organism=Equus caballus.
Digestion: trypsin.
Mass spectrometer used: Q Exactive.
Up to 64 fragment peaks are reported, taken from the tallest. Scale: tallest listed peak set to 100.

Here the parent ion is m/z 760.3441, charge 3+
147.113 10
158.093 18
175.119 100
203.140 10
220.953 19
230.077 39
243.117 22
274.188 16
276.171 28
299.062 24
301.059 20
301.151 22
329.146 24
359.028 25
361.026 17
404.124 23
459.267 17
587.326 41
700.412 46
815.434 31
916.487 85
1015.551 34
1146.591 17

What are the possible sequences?
- GGDVC(cam)QDC(cam)IQMVTDIQNAVR, 0.99

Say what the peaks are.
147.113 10 none
158.093 18 y1-NH3
175.119 100 y1
203.140 10 none
220.953 19 none
230.077 39 b3
243.117 22 none
274.188 16 y2
276.171 28 none
299.062 24 none
301.059 20 none
301.151 22 a4
329.146 24 b4
359.028 25 none
361.026 17 none
404.124 23 C(cam)QD internal
459.267 17 y4
587.326 41 y5
700.412 46 y6
815.434 31 y7
916.487 85 y8
1015.551 34 y9
1146.591 17 y10

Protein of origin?
Prosaposin (PSAP, F6YQM5), residues 194 to 213.

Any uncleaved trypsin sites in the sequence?
It has none.

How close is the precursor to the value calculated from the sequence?
Theoretical m/z 760.3453; mass error -1.6 ppm.

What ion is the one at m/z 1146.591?
At m/z 1146.591: y10, corresponding to the last 10 residues (MVTDIQNAVR), charge 1+.